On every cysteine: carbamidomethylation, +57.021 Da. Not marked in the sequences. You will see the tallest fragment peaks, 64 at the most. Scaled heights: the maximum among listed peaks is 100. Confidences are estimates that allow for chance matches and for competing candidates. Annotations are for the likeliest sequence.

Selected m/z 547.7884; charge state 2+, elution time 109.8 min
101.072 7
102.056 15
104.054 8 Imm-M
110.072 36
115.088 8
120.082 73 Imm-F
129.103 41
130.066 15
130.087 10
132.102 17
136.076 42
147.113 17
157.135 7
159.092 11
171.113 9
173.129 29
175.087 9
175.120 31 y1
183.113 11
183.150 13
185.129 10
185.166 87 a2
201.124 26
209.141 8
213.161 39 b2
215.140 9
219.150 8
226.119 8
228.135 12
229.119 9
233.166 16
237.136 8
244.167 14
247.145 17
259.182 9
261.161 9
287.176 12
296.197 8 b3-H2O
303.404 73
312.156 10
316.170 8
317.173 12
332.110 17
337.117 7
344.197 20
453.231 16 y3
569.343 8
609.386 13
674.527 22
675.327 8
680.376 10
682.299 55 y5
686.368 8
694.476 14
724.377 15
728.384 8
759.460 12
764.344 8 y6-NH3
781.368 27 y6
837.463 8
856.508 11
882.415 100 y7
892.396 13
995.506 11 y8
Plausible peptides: {"VLTVNDFMR": "high, 99%"}
Modifications: none
Chemical formula: C48H79N13O14S
Calculated monoisotopic mass: 1093.5590 Da
Precursor mass error: +2.9 ppm
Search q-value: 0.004
From protein: beta-mannosidase (beta-Man, Q9VMY5)
Location: 900-908
Protein's organism: Drosophila melanogaster
Precursor neutral mass: 1093.562 Da

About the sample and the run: Derived from Drosophila melanogaster. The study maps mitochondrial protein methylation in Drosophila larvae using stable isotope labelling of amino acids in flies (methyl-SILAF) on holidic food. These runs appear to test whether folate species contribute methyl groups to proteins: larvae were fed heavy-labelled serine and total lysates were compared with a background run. Digestion was done with trypsin. The data were collected using HCD fragmentation.